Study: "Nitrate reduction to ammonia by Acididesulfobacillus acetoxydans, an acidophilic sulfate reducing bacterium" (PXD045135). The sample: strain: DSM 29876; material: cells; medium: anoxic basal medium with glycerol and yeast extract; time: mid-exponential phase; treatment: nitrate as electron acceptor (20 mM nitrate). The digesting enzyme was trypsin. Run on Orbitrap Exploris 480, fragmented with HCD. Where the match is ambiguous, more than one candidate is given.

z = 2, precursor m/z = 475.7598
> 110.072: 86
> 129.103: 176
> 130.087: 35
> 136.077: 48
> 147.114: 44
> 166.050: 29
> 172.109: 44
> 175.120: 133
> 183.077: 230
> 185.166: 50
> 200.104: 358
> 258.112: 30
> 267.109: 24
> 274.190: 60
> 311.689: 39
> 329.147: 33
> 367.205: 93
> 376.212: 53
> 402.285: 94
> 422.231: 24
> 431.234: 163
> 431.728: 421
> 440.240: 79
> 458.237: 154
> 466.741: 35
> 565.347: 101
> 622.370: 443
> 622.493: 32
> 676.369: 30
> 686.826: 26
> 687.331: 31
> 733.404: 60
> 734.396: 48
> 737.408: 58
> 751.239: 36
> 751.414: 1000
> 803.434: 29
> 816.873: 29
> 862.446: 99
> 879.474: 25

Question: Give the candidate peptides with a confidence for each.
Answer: AQEGYKVR
Estimated confidence: very high, 99%

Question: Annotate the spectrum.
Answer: immonium Y 136.077, a2 172.109, y1 175.120, b2-NH3 183.077, b2 200.104, internal-QE 258.112, y2 274.190, y5^2 311.689, b3 329.147, y6-H2O^2 367.205, y6^2 376.212, y3 402.285, y7-H2O^2 431.234, y7-NH3^2 431.728, y7^2 440.240, y4 565.347, y5 622.370, y6-H2O 733.404, y6 751.414, y7-NH3 862.446, y7 879.474

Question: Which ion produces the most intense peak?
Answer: The annotation at m/z 751.414 is y6, which stands for the last 6 residues (EGYKVR), charge 1+.